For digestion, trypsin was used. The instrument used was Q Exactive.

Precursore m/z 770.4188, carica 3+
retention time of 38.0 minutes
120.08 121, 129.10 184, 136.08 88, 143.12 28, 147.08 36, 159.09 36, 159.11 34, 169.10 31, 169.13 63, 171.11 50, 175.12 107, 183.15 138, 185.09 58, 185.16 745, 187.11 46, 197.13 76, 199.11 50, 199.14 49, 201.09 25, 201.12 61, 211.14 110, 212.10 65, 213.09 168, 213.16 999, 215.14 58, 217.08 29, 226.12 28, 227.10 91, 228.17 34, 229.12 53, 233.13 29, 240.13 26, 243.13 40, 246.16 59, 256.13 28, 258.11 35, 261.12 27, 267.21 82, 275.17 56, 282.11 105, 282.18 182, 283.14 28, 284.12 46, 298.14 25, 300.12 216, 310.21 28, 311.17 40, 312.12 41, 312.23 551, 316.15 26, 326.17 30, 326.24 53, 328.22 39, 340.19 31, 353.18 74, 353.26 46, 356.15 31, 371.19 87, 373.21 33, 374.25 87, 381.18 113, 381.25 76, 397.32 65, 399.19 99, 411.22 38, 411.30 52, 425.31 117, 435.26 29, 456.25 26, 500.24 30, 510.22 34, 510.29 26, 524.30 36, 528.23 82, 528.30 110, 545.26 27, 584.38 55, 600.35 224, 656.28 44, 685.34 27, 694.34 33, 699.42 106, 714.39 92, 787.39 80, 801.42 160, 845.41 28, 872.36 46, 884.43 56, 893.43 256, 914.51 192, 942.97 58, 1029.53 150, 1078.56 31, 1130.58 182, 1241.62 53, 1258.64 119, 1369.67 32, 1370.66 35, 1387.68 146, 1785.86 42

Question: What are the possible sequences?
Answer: LVVIVPDSVEQTDLSNPEKAR
Match confidence: 99%

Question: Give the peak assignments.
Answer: 159.11: internal SV-CO, 169.10: internal SV-H2O, 169.13: internal VP-CO, 175.12: y1, 185.09: internal PD-CO, 185.16: a2, 187.11: internal SV, 197.13: internal VP, 199.11: internal PE-CO, 199.14: internal VV, 201.12: internal LS, 212.10: internal NP, 213.09: internal PD, 213.16: b2, 217.08: internal TD, 227.10: internal PE, 229.12: internal VE, 246.16: y2, 258.11: internal EQ, 282.11: internal PDS-H2O, 298.14: internal SVE-H2O, 300.12: internal PDS, 310.21: internal IVP, 312.23: b3, 316.15: internal SVE, 374.25: y3, 397.32: a4, 399.19: internal VPDS, 411.30: internal VVIV, 425.31: b4, 528.23: internal PDSVE, 600.35: y5, 685.34: y12-H2O^2, 694.34: y12^2, 714.39: y6, 787.39: y14^2, 801.42: y7, 884.43: y16-H2O^2, 893.43: y16^2, 914.51: y8, 942.97: y17^2, 1029.53: y9, 1130.58: y10, 1241.62: y11-NH3, 1258.64: y11, 1369.67: y12-H2O, 1370.66: y12-NH3, 1387.68: y12, 1785.86: y16

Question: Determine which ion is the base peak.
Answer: The ion observed at m/z 213.16 is b2. It represents the first 2 residues (LV), charge 1+.

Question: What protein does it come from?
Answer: Pyridoxamine 5'-phosphate oxidase Alr4036 family FMN-binding domain-containing protein (AA0117_g9506, A0A177D5B8, Alternaria alternata), residues 237 to 257.

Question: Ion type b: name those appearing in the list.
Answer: b2, b3 and b4.

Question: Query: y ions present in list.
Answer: y1, y2, y3, y5, y6, y7, y8, y9, y10, y11, y12, y14, y16 and y17.